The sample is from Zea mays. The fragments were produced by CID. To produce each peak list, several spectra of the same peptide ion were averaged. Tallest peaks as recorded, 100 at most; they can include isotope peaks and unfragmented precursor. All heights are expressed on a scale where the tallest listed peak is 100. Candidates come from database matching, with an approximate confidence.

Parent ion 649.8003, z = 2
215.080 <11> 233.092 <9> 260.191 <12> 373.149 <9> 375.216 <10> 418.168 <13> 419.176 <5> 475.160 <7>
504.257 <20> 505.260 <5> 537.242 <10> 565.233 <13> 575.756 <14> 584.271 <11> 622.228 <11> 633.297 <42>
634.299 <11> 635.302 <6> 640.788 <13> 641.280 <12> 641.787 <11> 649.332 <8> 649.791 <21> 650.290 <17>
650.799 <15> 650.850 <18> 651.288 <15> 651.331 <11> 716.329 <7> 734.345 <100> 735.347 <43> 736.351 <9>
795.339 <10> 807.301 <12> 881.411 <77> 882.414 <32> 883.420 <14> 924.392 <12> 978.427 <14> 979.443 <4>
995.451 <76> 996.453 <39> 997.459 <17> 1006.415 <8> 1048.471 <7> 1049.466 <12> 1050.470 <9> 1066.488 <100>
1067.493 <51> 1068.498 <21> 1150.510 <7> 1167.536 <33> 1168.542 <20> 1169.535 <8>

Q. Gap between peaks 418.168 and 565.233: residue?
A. A difference of 147.065 is observed; it matches phenylalanine (F), residue mass 147.068.

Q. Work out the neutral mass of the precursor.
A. Evaluating 2 × (m/z − 1.00728) gives 1297.586 Da.

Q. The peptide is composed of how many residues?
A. Peptide length = 11 residues.

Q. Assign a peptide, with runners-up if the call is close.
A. MTANFTEEDLK
Certainty: 0.99

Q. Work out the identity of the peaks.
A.
| m/z | ion |
|---|---|
| 260.191 | y2 |
| 375.216 | y3 |
| 504.257 | y4 |
| 633.297 | y5 |
| 734.345 | y6 |
| 881.411 | y7 |
| 995.451 | y8 |
| 1066.488 | y9 |
| 1167.536 | y10 |
| 584.271 | y10 2+ |
| 233.092 | b2 |
| 418.168 | b4 |
| 565.233 | b5 |
| 716.329 | y6-H2O |
| 978.427 | y8-NH3 |
| 1048.471 | y9-H2O |
| 1049.466 | y9-NH3 |
| 1150.510 | y10-NH3 |
| 575.756 | y10-NH3 2+ |
| 215.080 | b2-H2O |
| 537.242 | a5 |
| 640.788 | p-H2O 2+ |
| 641.280 | p-NH3 2+ |
| 649.791 | p 2+ |
| 475.160 | internal TEED |
| 419.176 | b4 13C |
| 505.260 | y4 13C |
| 634.299 | y5 13C |
| 635.302 | y5 13C2 |
| 641.787 | p-NH3 2+ 13C |
| 650.290 | p 2+ 13C |
| 650.799 | p 2+ 13C2 |
| 735.347 | y6 13C |
| 736.351 | y6 13C2 |
| 882.414 | y7 13C |
| 883.420 | y7 13C2 |
| 979.443 | y8-NH3 13C |
| 996.453 | y8 13C |
| 997.459 | y8 13C2 |
| 1050.470 | y9-NH3 13C |
| 1067.493 | y9 13C |
| 1068.498 | y9 13C2 |
| 1168.542 | y10 13C |
| 1169.535 | y10 13C2 |

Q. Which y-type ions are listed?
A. y2, y3, y4, y5, y6, y7, y8, y9 and y10.

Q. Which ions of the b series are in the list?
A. b2, b4 and b5.